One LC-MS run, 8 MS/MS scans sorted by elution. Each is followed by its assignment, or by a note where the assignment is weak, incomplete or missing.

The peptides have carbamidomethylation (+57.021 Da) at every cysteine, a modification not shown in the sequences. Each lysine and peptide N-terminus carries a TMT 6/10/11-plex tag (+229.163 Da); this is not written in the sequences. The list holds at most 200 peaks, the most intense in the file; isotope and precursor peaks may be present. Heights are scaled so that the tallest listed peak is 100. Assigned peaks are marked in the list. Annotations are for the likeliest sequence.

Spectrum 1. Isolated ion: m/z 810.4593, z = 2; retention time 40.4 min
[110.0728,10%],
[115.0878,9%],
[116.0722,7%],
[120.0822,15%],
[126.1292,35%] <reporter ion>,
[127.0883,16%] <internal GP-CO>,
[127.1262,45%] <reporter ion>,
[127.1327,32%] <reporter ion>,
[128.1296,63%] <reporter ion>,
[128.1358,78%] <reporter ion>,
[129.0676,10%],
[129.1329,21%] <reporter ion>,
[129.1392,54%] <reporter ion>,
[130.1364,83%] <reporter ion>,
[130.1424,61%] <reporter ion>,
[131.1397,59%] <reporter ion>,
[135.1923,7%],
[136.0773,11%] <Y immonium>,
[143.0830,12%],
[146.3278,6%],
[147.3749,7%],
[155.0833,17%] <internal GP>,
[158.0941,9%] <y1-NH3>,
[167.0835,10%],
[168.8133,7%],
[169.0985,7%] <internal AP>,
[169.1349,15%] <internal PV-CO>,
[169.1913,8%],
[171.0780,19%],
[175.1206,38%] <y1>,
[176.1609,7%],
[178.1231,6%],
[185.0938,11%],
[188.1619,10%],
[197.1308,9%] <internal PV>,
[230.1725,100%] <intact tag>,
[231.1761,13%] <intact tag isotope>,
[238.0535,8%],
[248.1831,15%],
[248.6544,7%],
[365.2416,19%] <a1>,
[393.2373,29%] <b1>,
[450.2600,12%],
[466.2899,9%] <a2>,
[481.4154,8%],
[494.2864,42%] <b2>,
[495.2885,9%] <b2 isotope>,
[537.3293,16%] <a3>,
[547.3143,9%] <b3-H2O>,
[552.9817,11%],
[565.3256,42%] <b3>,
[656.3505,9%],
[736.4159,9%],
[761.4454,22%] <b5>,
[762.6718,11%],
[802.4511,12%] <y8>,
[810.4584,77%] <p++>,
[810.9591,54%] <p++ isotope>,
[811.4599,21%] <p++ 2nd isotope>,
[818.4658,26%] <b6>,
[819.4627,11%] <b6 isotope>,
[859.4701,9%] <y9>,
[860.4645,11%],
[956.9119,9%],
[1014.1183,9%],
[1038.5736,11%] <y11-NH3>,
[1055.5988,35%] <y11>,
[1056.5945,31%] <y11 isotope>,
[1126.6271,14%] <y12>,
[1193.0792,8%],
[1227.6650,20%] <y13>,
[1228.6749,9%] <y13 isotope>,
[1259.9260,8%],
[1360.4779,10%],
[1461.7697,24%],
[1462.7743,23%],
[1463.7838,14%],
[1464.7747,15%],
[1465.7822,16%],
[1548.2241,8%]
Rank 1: YTAPVGPVTTASAR - highly likely, 90%
PTMs: only the fixed ones

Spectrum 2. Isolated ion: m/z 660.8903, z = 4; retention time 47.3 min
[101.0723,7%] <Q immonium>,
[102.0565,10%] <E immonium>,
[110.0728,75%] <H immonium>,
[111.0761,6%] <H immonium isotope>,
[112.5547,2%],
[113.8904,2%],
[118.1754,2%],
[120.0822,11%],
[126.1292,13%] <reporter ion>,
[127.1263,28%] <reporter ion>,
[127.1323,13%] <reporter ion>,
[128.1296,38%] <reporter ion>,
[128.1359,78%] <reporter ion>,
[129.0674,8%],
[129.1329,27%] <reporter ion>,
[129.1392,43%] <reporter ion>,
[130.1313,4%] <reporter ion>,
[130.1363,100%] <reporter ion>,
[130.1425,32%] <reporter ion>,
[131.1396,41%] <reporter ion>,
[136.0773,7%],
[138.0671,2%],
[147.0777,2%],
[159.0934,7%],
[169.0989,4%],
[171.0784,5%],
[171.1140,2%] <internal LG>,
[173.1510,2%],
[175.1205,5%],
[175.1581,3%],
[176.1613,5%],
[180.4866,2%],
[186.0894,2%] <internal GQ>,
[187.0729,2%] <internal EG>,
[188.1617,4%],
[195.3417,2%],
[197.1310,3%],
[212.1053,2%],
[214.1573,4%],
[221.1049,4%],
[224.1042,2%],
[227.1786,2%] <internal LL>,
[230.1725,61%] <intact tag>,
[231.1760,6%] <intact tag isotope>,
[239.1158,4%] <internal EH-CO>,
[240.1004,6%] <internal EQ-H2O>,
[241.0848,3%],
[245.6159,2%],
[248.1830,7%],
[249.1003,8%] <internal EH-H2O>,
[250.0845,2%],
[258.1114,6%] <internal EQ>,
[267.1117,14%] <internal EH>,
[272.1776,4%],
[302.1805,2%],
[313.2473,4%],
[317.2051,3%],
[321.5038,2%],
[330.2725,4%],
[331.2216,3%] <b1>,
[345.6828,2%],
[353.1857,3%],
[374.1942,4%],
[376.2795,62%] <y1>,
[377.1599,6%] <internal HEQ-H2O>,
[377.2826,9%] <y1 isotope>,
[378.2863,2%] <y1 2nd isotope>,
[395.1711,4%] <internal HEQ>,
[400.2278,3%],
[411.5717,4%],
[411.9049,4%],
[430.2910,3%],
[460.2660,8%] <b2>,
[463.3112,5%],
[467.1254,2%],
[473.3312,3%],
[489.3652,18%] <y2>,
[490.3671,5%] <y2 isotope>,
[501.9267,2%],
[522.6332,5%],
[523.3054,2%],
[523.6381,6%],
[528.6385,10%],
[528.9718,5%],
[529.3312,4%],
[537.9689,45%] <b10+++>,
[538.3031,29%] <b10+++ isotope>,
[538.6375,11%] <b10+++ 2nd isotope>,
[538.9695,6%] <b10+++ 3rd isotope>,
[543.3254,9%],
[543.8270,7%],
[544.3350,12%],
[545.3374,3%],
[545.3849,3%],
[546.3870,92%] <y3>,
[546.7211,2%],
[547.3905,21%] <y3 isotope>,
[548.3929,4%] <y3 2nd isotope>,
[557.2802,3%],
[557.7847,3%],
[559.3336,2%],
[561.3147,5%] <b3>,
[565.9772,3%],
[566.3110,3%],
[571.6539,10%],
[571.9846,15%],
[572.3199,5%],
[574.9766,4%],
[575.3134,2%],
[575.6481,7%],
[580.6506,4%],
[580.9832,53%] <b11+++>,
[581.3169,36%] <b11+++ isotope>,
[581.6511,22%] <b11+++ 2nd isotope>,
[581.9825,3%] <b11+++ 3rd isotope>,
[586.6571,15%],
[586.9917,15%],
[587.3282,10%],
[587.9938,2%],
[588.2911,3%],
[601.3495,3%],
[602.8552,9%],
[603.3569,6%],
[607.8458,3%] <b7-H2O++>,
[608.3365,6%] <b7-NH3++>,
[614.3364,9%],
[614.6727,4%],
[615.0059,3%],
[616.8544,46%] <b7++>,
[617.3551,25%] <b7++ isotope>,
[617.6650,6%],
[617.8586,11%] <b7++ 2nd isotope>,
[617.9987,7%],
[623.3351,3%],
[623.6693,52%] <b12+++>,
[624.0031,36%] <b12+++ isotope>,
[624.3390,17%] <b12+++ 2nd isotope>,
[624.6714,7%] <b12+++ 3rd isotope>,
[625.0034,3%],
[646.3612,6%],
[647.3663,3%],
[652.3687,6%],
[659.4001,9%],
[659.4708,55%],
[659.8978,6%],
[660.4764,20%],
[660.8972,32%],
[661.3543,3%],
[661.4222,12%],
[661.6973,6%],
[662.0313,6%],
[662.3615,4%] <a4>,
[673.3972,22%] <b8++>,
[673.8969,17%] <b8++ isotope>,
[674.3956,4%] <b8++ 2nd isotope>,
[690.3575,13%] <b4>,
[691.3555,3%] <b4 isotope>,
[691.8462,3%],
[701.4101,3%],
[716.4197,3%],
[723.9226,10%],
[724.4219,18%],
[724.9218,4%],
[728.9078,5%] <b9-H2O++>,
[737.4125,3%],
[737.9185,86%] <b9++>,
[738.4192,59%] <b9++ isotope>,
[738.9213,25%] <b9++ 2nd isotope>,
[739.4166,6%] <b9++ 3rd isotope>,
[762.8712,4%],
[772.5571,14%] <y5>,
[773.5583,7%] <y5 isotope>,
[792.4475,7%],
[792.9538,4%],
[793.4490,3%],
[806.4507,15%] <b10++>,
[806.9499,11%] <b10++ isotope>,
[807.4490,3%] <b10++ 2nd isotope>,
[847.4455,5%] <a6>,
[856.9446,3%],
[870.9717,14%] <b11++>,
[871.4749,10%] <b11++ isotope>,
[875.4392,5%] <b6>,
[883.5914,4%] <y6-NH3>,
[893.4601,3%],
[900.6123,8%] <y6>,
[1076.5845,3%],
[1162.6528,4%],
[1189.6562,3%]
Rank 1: TETEGQKLEHEQLLGIK - almost certain, 99%
PTMs: only the fixed ones

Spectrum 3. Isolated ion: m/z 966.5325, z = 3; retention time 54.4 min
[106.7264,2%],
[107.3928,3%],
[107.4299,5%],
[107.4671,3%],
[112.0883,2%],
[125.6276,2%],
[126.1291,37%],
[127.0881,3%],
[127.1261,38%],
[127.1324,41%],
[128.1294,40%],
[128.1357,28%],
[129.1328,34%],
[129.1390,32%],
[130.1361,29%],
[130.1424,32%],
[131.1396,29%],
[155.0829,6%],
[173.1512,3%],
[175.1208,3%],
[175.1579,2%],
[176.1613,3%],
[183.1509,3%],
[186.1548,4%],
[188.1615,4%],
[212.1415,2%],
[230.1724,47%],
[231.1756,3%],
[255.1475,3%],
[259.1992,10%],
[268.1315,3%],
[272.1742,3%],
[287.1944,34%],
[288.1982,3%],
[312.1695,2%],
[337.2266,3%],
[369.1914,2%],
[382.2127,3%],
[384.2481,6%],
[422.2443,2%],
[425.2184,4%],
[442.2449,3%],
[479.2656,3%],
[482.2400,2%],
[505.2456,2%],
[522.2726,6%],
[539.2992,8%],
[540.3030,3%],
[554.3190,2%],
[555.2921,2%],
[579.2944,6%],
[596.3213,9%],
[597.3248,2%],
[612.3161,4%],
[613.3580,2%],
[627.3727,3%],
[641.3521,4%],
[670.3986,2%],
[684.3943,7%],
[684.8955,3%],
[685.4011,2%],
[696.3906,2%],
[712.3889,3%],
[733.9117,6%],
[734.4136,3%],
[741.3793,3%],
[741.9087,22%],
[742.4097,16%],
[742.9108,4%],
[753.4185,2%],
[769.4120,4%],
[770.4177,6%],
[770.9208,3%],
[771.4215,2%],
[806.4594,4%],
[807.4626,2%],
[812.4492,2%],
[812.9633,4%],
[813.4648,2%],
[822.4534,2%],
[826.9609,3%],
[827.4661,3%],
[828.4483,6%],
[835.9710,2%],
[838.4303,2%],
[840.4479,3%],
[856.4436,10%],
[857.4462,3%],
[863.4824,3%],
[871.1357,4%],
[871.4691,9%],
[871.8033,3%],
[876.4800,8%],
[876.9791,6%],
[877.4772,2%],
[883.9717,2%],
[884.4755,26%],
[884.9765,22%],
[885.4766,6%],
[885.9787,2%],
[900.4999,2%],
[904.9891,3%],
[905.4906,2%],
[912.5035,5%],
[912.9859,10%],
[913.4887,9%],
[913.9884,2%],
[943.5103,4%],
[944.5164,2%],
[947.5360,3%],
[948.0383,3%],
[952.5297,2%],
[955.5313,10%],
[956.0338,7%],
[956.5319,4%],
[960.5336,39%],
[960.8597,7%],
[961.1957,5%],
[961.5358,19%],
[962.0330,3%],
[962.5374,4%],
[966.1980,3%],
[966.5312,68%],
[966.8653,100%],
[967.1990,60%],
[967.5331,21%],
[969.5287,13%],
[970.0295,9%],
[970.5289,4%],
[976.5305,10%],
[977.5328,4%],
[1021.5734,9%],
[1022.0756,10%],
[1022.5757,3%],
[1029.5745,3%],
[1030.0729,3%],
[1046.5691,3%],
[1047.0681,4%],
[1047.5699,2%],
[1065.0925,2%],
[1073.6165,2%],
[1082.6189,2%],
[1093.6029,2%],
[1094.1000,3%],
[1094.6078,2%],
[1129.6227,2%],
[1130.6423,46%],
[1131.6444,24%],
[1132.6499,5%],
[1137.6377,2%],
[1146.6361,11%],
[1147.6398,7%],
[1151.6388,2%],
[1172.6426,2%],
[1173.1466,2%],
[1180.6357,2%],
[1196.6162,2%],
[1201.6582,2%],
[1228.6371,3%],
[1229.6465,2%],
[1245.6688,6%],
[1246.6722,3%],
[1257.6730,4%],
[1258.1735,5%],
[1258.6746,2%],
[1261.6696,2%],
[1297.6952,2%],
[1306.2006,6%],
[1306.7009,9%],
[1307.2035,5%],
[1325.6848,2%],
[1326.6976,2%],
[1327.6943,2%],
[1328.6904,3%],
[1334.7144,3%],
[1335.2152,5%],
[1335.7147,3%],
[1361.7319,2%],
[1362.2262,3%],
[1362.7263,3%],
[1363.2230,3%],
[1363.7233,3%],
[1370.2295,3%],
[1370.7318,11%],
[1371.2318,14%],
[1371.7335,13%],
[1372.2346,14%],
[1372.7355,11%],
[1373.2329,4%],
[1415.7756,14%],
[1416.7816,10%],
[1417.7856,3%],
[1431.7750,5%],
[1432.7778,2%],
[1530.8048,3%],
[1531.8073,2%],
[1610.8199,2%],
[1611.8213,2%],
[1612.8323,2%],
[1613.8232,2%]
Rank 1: not identified

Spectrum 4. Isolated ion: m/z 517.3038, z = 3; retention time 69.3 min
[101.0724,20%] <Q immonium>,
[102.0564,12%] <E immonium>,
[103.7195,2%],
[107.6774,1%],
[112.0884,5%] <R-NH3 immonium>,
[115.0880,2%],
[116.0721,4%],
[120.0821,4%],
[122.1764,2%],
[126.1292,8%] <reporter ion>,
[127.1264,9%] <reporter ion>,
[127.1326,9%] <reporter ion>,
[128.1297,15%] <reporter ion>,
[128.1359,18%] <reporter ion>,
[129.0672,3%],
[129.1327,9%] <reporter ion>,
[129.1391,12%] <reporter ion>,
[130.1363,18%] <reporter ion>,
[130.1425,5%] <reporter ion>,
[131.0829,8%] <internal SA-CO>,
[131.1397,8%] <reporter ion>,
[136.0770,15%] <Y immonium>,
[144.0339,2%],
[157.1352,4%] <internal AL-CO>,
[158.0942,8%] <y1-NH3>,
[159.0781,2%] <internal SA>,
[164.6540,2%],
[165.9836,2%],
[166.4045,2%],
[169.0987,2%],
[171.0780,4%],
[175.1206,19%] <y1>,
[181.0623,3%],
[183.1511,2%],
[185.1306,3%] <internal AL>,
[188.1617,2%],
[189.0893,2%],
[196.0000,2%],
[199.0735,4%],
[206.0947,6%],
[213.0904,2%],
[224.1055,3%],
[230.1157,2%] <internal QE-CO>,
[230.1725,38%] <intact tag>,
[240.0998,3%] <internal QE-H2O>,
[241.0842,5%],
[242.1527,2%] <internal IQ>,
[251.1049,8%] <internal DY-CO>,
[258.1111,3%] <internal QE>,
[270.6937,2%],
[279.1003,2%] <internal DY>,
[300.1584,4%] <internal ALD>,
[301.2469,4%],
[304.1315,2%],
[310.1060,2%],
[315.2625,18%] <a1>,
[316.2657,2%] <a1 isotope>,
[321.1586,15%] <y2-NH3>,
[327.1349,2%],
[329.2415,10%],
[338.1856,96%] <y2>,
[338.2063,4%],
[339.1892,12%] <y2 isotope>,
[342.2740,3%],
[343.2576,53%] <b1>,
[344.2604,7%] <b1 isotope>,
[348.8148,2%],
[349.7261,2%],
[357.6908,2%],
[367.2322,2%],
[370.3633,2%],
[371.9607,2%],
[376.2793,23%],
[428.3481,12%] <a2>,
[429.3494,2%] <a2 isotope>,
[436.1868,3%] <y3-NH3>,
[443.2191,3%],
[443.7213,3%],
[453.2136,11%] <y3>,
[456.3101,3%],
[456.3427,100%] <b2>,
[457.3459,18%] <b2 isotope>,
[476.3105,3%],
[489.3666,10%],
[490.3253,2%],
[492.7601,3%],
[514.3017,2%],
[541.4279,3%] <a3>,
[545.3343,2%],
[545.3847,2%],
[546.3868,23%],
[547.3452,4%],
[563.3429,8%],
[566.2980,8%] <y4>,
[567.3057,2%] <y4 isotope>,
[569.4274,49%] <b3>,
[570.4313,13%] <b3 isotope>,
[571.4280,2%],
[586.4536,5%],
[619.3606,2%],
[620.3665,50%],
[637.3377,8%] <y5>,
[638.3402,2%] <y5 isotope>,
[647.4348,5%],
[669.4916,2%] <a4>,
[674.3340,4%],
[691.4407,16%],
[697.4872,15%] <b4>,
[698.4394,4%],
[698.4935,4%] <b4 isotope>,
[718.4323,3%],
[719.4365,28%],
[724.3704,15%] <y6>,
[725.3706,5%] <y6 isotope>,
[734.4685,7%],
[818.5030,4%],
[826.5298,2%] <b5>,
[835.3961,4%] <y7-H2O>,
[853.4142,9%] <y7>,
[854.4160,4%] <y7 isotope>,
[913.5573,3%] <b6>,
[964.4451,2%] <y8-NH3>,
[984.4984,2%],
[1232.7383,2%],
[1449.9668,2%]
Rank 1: IIIQESALDYR - almost certain, 99%
PTMs: only the fixed ones
Probable second peptide in the scan: VFSGVVSTGLK (3+, m/z 517.99): 376.28 = y1 | 476.31 = b2 | 489.37 = y2 | 546.39 = y3 | 563.34 = b3 | 620.37 = b4 | 647.43 = y4 | 719.44 = b5 | 734.47 = y5 | 818.50 = b6

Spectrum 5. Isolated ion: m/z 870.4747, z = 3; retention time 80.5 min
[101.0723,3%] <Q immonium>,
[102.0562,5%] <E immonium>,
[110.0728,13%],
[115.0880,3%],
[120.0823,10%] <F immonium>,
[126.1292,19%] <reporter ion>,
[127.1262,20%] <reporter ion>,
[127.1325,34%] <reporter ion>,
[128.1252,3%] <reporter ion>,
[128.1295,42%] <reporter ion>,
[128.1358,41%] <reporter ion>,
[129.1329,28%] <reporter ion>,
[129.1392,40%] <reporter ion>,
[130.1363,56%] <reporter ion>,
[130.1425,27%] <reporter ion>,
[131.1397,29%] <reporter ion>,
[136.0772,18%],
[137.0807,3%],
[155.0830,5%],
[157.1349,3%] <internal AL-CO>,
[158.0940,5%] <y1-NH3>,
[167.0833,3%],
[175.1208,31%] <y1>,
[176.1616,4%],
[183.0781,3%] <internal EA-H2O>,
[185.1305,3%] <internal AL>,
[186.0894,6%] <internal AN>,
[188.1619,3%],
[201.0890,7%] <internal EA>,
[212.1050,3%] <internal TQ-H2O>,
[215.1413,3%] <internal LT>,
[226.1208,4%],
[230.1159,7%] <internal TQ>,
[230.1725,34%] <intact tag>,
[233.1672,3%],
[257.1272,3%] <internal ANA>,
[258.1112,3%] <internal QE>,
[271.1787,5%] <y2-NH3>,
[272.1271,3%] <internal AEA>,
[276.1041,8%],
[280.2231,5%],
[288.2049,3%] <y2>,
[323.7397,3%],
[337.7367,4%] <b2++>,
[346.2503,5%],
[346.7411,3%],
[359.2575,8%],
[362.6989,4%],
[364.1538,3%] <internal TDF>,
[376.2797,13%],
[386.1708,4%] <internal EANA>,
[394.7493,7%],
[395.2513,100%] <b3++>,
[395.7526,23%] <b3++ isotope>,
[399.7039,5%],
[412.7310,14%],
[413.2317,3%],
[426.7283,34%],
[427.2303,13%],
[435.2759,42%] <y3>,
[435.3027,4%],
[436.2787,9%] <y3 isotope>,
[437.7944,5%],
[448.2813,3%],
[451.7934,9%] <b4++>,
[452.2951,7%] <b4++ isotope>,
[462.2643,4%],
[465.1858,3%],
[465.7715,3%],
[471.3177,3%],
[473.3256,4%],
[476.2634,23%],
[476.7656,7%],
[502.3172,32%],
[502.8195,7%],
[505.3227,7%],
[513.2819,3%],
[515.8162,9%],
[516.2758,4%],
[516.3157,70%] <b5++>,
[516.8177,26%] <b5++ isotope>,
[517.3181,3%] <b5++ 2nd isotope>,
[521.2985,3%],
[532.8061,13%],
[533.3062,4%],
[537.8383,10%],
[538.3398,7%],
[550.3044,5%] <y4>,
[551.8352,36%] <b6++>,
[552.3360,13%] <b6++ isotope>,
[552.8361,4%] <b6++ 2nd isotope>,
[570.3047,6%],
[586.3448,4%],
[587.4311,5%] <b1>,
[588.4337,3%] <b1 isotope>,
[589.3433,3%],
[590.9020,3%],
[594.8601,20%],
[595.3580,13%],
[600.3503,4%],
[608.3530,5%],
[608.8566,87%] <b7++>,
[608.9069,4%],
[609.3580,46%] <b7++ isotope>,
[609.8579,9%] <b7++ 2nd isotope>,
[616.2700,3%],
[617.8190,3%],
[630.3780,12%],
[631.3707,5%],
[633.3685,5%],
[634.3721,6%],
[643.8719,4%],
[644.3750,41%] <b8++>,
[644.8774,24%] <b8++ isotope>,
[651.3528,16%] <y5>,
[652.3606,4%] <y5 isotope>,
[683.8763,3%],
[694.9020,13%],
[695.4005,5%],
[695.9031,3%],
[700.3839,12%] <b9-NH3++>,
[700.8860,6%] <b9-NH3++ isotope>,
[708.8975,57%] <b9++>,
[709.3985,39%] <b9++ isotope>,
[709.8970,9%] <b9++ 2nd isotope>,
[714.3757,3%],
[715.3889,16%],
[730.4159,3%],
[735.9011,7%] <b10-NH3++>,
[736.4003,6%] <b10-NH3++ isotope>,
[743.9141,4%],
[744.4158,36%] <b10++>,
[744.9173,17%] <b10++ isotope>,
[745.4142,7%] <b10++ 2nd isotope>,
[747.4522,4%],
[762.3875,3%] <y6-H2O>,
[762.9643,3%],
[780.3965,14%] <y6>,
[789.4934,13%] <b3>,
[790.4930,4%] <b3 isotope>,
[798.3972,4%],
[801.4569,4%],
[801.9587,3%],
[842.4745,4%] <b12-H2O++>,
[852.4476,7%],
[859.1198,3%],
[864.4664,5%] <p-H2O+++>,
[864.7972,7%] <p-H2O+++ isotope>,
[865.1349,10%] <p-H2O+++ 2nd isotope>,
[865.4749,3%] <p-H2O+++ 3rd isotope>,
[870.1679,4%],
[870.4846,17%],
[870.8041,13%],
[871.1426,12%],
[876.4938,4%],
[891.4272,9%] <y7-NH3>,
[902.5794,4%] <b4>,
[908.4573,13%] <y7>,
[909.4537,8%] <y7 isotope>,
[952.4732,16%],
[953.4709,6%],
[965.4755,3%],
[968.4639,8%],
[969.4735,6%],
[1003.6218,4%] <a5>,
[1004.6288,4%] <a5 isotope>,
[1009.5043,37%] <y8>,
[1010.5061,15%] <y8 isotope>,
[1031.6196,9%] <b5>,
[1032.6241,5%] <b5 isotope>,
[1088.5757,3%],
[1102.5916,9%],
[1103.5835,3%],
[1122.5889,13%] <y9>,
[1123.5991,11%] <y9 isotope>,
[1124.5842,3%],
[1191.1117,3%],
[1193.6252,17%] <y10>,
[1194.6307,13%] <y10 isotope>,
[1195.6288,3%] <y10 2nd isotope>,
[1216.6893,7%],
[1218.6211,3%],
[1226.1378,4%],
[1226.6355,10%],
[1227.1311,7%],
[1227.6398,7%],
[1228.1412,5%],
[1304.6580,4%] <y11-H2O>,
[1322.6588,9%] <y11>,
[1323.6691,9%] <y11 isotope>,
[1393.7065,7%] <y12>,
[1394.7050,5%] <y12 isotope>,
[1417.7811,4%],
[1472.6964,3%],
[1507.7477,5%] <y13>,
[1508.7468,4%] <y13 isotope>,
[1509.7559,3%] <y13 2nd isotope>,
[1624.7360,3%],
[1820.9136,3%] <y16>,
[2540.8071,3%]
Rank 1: KSDLEANAEALTQETDFLR - almost certain, 99%
PTMs: only the fixed ones

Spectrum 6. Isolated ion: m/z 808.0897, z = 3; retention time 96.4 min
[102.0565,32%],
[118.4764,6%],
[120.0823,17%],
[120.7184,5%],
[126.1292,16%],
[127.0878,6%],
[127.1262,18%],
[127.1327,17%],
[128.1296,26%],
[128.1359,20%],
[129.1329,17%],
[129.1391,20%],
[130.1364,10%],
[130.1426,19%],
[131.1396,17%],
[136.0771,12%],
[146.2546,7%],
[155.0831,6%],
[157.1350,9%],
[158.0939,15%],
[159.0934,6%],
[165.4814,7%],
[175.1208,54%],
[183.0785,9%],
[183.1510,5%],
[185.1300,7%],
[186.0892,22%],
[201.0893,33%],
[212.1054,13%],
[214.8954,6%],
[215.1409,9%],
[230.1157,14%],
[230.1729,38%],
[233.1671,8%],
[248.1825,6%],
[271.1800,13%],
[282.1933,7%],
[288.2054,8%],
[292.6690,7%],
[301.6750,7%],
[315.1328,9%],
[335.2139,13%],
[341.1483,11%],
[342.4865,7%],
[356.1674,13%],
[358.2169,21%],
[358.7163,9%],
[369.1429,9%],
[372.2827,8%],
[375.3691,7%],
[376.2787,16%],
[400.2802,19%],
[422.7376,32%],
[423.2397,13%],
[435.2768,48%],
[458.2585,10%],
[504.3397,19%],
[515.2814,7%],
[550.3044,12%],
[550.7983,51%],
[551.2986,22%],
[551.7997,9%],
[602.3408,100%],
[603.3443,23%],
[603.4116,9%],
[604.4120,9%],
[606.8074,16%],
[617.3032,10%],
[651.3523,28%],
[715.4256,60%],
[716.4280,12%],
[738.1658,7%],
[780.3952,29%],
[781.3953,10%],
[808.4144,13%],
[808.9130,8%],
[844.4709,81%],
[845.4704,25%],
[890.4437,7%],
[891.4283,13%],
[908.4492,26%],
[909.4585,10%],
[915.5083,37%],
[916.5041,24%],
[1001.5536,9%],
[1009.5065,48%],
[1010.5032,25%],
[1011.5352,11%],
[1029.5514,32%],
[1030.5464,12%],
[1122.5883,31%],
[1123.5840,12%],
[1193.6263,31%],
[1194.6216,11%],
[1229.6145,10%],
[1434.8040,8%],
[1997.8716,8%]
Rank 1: no peptide assigned

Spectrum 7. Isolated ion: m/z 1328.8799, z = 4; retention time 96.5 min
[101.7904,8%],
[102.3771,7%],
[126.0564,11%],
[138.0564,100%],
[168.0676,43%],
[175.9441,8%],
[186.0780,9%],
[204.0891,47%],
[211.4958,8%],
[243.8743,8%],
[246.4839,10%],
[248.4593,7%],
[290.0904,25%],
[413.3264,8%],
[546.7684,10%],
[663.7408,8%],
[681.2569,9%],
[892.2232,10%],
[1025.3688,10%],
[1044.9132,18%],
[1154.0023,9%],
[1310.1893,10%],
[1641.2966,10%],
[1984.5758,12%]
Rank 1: not identified

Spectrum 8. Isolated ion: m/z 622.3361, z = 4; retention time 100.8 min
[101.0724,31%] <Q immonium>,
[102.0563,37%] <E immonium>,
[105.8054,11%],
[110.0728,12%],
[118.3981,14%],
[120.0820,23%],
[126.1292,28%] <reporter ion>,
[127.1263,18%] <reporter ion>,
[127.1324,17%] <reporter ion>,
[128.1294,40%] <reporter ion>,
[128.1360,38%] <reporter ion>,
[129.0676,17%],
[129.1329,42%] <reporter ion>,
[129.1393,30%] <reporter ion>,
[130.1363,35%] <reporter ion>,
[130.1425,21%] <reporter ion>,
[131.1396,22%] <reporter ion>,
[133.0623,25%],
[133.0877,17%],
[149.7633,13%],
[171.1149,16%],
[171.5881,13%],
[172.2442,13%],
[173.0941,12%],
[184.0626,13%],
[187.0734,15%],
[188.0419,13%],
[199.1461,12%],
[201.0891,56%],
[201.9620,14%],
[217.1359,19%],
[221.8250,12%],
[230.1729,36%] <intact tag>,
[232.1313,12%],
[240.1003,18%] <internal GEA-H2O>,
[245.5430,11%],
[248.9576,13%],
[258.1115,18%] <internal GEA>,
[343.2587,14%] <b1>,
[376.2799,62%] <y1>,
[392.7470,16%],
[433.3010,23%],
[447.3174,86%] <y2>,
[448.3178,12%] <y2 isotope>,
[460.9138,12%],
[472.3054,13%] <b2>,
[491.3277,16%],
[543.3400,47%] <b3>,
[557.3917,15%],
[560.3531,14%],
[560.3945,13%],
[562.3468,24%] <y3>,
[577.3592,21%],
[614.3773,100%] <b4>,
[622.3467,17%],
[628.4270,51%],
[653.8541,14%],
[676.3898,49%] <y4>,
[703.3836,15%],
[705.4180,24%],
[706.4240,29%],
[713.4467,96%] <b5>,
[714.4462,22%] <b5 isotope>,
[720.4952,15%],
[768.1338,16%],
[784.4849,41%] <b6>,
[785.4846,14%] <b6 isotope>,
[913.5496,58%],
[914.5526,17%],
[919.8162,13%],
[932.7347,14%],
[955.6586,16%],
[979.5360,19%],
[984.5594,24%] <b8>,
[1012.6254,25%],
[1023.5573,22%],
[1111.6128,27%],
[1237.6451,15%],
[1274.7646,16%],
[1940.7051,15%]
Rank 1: LEAAVAEAEQQGEAALNDAK - highly likely, 90%
PTMs: only the fixed ones

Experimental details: Sample details: organism: Mus musculus; material: skin; treatment: vehicle (propylene glycol, ethanol, water); time: 1 week; fraction: 4. For digestion, trypsin was used. Acquired on Q Exactive with HCD.